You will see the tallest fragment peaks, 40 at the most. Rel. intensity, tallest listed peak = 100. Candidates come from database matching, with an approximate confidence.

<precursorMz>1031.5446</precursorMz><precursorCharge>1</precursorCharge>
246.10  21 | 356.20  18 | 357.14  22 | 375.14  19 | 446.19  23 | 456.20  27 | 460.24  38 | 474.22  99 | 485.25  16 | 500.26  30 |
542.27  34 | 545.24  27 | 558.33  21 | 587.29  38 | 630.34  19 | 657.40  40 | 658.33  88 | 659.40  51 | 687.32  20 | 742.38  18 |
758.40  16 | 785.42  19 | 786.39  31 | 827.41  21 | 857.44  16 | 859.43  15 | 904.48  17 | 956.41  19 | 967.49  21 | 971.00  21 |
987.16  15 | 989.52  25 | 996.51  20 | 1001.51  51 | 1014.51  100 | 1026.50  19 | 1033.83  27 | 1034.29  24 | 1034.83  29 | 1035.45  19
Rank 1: SSAEVIAQAR - confident
Calculated mass: 1030.5407 Da
Precursor mass error: -3.3 ppm
Share of listed intensity explained: 46%
Cleavages seen: 7 of 9
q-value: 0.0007
Protein's organism: Homo sapiens
Peak assignments:
ion	m/z
p-17	1014.51
b(5)	474.22
b(7)	658.33
y(6)	657.40
b(6)	587.29
b(8)	786.39
b(5)-18	456.20
b(3)	246.10
y(5)	558.33
b(4)	375.14
a(7)	630.34
y(3)-18	356.20
a(8)	758.40
b(9)	857.44

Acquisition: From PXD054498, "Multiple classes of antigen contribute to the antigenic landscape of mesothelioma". Sample origin: Homo sapiens. Pleural effusion cells lysed; HLA class I complexes immunoprecipitated with W6/32 on Protein A resin, eluted with 10% acetic acid, filtered through a 5 kDa cutoff; Evosep One Whisper 20 SPD, timsTOF Pro 2 DDA with iRT peptides. The sample: material: pleural effusion cells; clinical group: epithelioid malignant pleural mesothelioma; extract: HLA class I peptides (W6/32 immunoprecipitation). The experiment did not involve protease digestion of the sample. Source instrument: Bruker Daltonics timsTOF series.